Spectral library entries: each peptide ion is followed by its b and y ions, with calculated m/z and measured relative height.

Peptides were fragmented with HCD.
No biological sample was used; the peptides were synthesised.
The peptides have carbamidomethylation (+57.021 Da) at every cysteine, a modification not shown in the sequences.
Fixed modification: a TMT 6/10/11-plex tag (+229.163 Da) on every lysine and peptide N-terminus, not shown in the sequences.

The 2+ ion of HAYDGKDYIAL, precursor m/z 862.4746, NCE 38
x=367.229; abundance=520; ann=b1,
x=438.266; abundance=290; ann=b2,
x=565.822; abundance=60; ann=b6++,
x=601.330; abundance=160; ann=b3,
x=623.335; abundance=1000; ann=b7++,
x=704.867; abundance=480; ann=b8++,
x=716.357; abundance=540; ann=b4,
x=761.409; abundance=330; ann=b9++,
x=773.378; abundance=30; ann=b5,
x=796.927; abundance=180; ann=b10++,
x=1008.593; abundance=310; ann=y7,
x=1123.620; abundance=90; ann=y8,
x=1286.683; abundance=80; ann=y9,
x=1357.720; abundance=120; ann=y10

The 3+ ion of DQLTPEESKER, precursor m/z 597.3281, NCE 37
x=175.119; abundance=1000; ann=y1,
x=304.162; abundance=87; ann=y2,
x=345.197; abundance=565; ann=b1,
x=374.729; abundance=739; ann=y4++,
x=439.251; abundance=826; ann=y5++,
x=473.256; abundance=652; ann=b2,
x=552.298; abundance=565; ann=y7++,
x=586.340; abundance=696; ann=b3,
x=602.822; abundance=174; ann=y8++,
x=687.387; abundance=826; ann=b4,
x=723.393; abundance=522; ann=y10++,
x=743.911; abundance=130; ann=b9++,
x=748.451; abundance=87; ann=y4,
x=808.433; abundance=652; ann=b10++,
x=877.494; abundance=43; ann=y5,
x=913.483; abundance=261; ann=b6,
x=1042.525; abundance=87; ann=b7,
x=1103.589; abundance=304; ann=y7,
x=1204.637; abundance=87; ann=y8

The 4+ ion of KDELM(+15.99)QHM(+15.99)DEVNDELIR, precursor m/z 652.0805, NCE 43
x=175.119; abundance=1000; ann=y1,
x=288.203; abundance=167; ann=y2,
x=294.218; abundance=83; ann=b1++,
x=351.731; abundance=617; ann=b2++,
x=401.287; abundance=250; ann=y3,
x=416.252; abundance=950; ann=b3++,
x=452.916; abundance=50; ann=b7+++,
x=472.794; abundance=750; ann=b4++,
x=530.330; abundance=617; ann=y4,
x=540.271; abundance=33; ann=b9+++,
x=546.312; abundance=367; ann=b5++,
x=587.428; abundance=67; ann=b1,
x=610.341; abundance=267; ann=b6++,
x=645.357; abundance=167; ann=y5,
x=702.455; abundance=67; ann=b2,
x=759.400; abundance=417; ann=y6,
x=831.498; abundance=67; ann=b3,
x=858.468; abundance=217; ann=y7,
x=944.582; abundance=67; ann=b4,
x=987.511; abundance=183; ann=y8,
x=1102.537; abundance=233; ann=y9

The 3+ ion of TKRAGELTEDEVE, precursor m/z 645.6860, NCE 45
x=148.060; abundance=510; ann=y1,
x=247.129; abundance=140; ann=y2,
x=331.218; abundance=20; ann=b1,
x=422.792; abundance=60; ann=b3++,
x=486.821; abundance=20; ann=b5++,
x=551.343; abundance=280; ann=b6++,
x=607.885; abundance=80; ann=b7++,
x=658.409; abundance=90; ann=b8++,
x=722.930; abundance=150; ann=b9++,
x=780.443; abundance=1000; ann=b10++,
x=844.965; abundance=60; ann=b11++

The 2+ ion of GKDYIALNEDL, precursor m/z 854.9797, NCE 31
x=132.102; abundance=20; ann=y1,
x=247.129; abundance=30; ann=y2,
x=376.171; abundance=20; ann=y3,
x=490.214; abundance=40; ann=y4,
x=518.316; abundance=340; ann=b5++,
x=553.834; abundance=640; ann=b6++,
x=603.298; abundance=20; ann=y5,
x=610.376; abundance=480; ann=b7++,
x=644.450; abundance=10; ann=b2,
x=667.398; abundance=480; ann=b8++,
x=674.336; abundance=20; ann=y6,
x=731.919; abundance=550; ann=b9++,
x=759.477; abundance=170; ann=b3,
x=789.432; abundance=1000; ann=b10++,
x=922.540; abundance=50; ann=b4,
x=950.483; abundance=30; ann=y8,
x=1035.624; abundance=90; ann=b5,
x=1106.661; abundance=100; ann=b6,
x=1219.745; abundance=60; ann=b7,
x=1333.788; abundance=20; ann=b8

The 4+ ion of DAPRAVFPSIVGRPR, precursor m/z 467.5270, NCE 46
x=175.119; abundance=410; ann=y1,
x=243.151; abundance=60; ann=y4++,
x=272.172; abundance=510; ann=y2,
x=292.685; abundance=100; ann=y5++,
x=294.515; abundance=20; ann=y8+++,
x=335.198; abundance=450; ann=b4++,
x=345.197; abundance=880; ann=b1,
x=349.227; abundance=90; ann=y6++,
x=370.716; abundance=270; ann=b5++,
x=392.743; abundance=130; ann=y7++,
x=416.234; abundance=820; ann=b2,
x=420.250; abundance=770; ann=b6++,
x=441.269; abundance=510; ann=y8++,
x=485.294; abundance=330; ann=y4,
x=493.785; abundance=1000; ann=b7++,
x=508.304; abundance=70; ann=y14+++,
x=514.804; abundance=150; ann=y9++,
x=564.338; abundance=80; ann=y10++,
x=584.363; abundance=290; ann=y5,
x=585.827; abundance=270; ann=b9++,
x=599.856; abundance=30; ann=y11++,
x=642.369; abundance=150; ann=b10++,
x=669.388; abundance=60; ann=b4,
x=697.447; abundance=90; ann=y6,
x=726.433; abundance=80; ann=y13++,
x=740.425; abundance=30; ann=b5,
x=784.479; abundance=150; ann=y7,
x=798.465; abundance=140; ann=b13++,
x=839.494; abundance=60; ann=b6,
x=881.532; abundance=110; ann=y8,
x=1170.647; abundance=20; ann=b9